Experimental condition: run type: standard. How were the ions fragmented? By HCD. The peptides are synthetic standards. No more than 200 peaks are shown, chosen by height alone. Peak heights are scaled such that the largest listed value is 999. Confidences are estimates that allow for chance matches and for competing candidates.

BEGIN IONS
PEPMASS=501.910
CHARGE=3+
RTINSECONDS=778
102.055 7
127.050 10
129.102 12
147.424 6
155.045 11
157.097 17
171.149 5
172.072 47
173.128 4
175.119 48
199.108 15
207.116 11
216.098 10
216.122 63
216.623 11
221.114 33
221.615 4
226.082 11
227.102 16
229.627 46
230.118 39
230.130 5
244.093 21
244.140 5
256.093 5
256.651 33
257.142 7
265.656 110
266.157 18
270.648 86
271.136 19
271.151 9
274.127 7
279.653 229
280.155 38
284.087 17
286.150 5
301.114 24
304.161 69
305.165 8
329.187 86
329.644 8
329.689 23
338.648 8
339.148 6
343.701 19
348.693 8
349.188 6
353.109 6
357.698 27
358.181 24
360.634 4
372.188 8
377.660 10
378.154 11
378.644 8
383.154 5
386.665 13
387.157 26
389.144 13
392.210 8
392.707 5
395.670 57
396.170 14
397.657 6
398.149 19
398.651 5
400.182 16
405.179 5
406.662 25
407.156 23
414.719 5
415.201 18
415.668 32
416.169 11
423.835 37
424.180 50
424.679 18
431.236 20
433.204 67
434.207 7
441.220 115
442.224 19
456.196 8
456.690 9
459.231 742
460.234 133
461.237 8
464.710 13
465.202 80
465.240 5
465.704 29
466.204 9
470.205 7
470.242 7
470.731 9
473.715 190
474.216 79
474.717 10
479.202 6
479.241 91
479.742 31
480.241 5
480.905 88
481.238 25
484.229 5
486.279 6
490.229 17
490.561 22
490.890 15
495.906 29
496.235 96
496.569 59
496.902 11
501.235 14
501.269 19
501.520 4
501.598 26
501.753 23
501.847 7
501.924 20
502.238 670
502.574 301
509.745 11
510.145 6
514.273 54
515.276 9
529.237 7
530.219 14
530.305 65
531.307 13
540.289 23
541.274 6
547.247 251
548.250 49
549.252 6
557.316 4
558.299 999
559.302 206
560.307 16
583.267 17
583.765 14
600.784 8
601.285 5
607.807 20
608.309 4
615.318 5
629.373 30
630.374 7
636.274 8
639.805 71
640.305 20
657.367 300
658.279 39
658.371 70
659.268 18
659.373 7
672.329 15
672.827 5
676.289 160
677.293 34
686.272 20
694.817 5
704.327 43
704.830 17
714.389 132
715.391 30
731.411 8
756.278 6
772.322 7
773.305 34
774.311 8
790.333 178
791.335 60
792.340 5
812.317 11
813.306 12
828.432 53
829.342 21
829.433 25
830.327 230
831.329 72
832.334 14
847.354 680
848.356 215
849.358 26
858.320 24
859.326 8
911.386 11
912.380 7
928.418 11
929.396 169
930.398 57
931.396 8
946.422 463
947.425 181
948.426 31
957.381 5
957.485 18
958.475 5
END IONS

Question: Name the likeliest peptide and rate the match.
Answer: RSNTVVGNENEER
Reliability: almost certain

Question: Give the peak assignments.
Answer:
102.055  E immonium
129.102  internal VG-CO
157.097  internal VG
172.072  internal GN
175.119  y1
216.098  internal NT
221.114  b4-H2O^2
221.615  b4-H2O^2+i
226.082  internal NE-H2O
230.118  b4^2
244.093  internal NE
244.140  b2
270.648  b5-H2O^2
271.136  b5-NH3^2
271.151  b5-H2O^2+i
274.127  y4^2
279.653  b5^2
280.155  b5^2+i
286.150  y2-H2O
301.114  internal GNE
304.161  y2
305.165  y2+i
329.187  b6^2
329.644  y5-H2O^2
329.689  b6^2+i
338.648  y5^2
339.148  y5^2+i
348.693  b7-H2O^2
349.188  b7-NH3^2
357.698  b7^2
358.181  b3
386.665  y6-H2O^2
387.157  y6-NH3^2
395.670  y6^2
396.170  y6^2+i
400.182  internal VGNE
414.719  b8^2
415.668  y7-NH3^2
416.169  y7-NH3^2+i
424.180  y7^2
424.679  y7^2+i
431.236  a4
433.204  y3
434.207  y3+i
441.220  b4-H2O
442.224  b4-H2O+i
459.231  b4
460.234  b4+i
461.237  b4+2i
464.710  y8-H2O^2
465.202  y8-NH3^2
465.704  y8-NH3^2+i
466.204  y8-NH3^2+2i
470.731  b9-NH3^2
473.715  y8^2
474.216  y8^2+i
474.717  y8^2+2i
479.241  b9^2
479.742  b9^2+i
480.241  b9^2+2i
495.906  p-H2O^3
496.235  p-NH3^3
496.569  p-NH3^3+i
496.902  p-NH3^3+2i
529.237  y4-H2O
530.219  y4-NH3
530.305  a5
531.307  a5+i
540.289  b5-H2O
541.274  b5-NH3
547.247  y4
548.250  y4+i
549.252  y4+2i
558.299  b5
559.302  b5+i
560.307  b5+2i
600.784  b11^2
601.285  b11^2+i
629.373  a6
630.374  a6+i
657.367  b6
658.279  y5-H2O
658.371  b6+i
659.268  y5-NH3
659.373  b6+2i
676.289  y5
677.293  y5+i
714.389  b7
715.391  b7+i
772.322  y6-H2O
773.305  y6-NH3
774.311  y6-NH3+i
790.333  y6
791.335  y6+i
792.340  y6+2i
828.432  b8
829.342  y7-H2O
829.433  b8+i
830.327  y7-NH3
831.329  y7-NH3+i
832.334  y7-NH3+2i
847.354  y7
848.356  y7+i
849.358  y7+2i
928.418  y8-H2O
929.396  y8-NH3
930.398  y8-NH3+i
931.396  y8-NH3+2i
946.422  y8
947.425  y8+i
948.426  y8+2i

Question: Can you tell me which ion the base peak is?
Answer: For m/z 558.299, the assignment is b5: the first 5 residues (RSNTV), charge 1+.

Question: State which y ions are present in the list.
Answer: y1, y2, y3, y4, y5, y6, y7 and y8.